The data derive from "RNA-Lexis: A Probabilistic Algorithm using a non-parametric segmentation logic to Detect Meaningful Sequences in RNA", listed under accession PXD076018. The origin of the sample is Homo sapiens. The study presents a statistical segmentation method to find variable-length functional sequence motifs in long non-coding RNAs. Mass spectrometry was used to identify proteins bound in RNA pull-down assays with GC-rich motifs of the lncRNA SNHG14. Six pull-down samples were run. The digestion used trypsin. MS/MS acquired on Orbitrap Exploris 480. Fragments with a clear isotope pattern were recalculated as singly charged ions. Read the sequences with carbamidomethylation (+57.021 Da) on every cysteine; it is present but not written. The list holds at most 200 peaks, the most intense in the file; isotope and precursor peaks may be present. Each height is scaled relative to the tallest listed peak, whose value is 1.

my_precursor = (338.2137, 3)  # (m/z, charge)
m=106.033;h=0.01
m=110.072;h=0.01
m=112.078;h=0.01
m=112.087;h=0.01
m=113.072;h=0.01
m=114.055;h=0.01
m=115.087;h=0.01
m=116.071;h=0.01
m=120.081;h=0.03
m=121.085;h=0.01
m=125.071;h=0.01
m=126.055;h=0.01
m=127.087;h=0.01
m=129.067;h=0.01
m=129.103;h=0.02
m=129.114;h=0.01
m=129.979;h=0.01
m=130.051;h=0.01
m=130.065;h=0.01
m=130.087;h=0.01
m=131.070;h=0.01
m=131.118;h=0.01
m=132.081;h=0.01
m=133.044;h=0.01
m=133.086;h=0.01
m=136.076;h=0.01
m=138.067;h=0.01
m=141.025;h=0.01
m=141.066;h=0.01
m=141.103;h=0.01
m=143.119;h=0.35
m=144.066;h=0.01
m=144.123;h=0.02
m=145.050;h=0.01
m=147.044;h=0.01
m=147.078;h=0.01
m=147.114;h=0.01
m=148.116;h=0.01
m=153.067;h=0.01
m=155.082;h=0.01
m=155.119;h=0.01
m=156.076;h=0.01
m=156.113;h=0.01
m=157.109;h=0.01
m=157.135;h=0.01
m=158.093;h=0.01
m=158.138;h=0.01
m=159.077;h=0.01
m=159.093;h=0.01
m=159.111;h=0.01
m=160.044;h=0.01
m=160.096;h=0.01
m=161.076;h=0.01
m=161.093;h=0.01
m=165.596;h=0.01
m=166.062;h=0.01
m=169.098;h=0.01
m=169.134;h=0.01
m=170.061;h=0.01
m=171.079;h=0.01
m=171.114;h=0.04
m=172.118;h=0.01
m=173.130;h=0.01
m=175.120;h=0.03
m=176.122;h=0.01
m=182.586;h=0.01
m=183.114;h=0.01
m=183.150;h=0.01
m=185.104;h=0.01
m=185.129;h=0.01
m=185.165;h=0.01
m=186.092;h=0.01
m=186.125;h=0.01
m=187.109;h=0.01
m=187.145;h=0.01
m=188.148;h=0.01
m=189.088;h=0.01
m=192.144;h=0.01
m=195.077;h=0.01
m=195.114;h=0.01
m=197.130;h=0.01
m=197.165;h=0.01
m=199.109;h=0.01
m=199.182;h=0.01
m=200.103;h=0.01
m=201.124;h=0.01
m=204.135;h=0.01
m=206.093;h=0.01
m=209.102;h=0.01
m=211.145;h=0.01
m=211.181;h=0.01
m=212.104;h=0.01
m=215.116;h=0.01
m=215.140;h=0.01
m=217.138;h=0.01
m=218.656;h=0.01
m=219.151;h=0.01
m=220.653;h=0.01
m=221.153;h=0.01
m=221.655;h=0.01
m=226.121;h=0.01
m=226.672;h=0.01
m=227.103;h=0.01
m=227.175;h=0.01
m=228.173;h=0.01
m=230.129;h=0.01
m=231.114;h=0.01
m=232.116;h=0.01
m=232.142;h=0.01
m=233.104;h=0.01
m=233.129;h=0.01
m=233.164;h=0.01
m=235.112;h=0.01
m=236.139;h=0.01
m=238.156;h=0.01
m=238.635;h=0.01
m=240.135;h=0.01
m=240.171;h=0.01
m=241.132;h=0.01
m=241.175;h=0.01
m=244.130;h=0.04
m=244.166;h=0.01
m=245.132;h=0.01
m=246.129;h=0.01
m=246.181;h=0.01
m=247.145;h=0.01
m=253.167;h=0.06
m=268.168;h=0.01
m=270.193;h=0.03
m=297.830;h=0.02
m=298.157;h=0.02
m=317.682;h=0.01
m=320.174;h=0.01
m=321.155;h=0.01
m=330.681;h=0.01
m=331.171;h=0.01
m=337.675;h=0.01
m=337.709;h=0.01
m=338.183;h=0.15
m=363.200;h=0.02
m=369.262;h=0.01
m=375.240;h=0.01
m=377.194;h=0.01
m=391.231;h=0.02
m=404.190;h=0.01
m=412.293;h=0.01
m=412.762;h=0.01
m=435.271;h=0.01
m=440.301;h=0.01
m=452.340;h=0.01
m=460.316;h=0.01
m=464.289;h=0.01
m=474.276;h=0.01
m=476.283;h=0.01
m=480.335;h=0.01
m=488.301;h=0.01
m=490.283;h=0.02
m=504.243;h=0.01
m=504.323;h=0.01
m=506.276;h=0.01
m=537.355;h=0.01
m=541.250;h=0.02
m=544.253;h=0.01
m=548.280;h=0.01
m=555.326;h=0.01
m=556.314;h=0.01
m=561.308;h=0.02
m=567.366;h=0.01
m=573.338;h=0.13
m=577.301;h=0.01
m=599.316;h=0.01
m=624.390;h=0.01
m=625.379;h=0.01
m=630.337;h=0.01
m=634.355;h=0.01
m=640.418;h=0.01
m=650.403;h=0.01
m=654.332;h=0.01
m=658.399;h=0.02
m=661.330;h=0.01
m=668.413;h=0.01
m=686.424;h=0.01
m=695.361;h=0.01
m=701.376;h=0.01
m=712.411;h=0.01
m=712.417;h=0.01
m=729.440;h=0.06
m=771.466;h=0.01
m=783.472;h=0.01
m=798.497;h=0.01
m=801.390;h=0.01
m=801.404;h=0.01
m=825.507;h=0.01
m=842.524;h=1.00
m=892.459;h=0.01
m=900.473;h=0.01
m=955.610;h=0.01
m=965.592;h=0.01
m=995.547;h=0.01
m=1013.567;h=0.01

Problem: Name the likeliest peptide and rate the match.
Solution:
#1 GILRPLSTR: high, 99%

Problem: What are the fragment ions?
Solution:
842.52 → y7
143.12 → a2
573.34 → y5
729.44 → y6
171.11 → b2
175.12 → y1
270.19 → LR internal
144.12 → a2 iso1
363.20 → y3
412.76 → y7-H2O 2+
158.09 → y1-NH3
476.28 → y4
955.61 → y8
480.34 → ILRP internal
112.09 → imm. R-NH3
183.15 → PL-CO internal
556.31 → y5-NH3
171.08 → ST-H2O internal
440.30 → b4
211.15 → PL internal
537.36 → b5
172.12 → b2 iso1
157.11 → y1-H2O
712.41 → y6-NH3
555.33 → y5-H2O
201.12 → LS internal
176.12 → y1 iso1
173.13 → LS-CO internal
183.11 → LS-H2O internal
199.18 → IL-CO internal
220.65 → b4 2+
227.18 → IL internal
189.09 → ST internal
129.11 → imm. R
161.09 → ST-CO internal
221.15 → b4 2+ iso1

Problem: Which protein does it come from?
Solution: Nucleolar complex protein 2 homolog (NOC2L, Q9Y3T9), residues 685 to 693.

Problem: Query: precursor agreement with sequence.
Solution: +0.4 ppm, based on a calculated m/z of 338.2136.

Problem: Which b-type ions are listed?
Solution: b2, b4 and b5.